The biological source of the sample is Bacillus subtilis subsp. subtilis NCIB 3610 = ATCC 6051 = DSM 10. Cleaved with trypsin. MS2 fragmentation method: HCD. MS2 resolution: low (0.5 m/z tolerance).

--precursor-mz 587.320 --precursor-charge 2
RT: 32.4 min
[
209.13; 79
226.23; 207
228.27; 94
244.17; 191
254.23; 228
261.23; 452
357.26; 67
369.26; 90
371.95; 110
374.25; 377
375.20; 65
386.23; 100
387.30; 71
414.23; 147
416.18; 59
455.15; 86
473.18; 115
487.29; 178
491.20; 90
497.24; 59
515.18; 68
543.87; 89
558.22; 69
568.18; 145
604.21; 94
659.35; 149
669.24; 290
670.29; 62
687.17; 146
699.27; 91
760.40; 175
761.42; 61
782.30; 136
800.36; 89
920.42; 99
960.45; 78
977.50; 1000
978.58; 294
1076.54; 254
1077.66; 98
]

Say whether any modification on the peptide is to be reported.
Yes - carbamidomethylation on C4.

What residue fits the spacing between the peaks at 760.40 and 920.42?
Gap of 160.02 observed, consistent with residue mass 160.03 for cysteine (C) with carbamidomethylation.

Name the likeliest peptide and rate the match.
PVGC[Carbamidomethyl]TATILNK
Match confidence: secure

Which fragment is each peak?
977.50 = y9, 261.23 = y2, 374.25 = y3, 978.58 = y9 isotope, 669.24 = b7-H2O, 1076.54 = y10, 254.23 = b3, 226.23 = a3, 244.17 = y2-NH3, 487.29 = y4, 760.40 = y7, 659.35 = y6, 414.23 = b4, 687.17 = b7, 568.18 = b6-H2O, 782.30 = b8-H2O, 386.23 = a4, 920.42 = y8, 1077.66 = y10 isotope, 800.36 = b8, 960.45 = y9-NH3, 558.22 = a6, 515.18 = b5, 357.26 = y3-NH3, 375.20 = y3 isotope, 761.42 = y7 isotope, 497.24 = b5-H2O

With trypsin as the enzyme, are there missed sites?
Zero.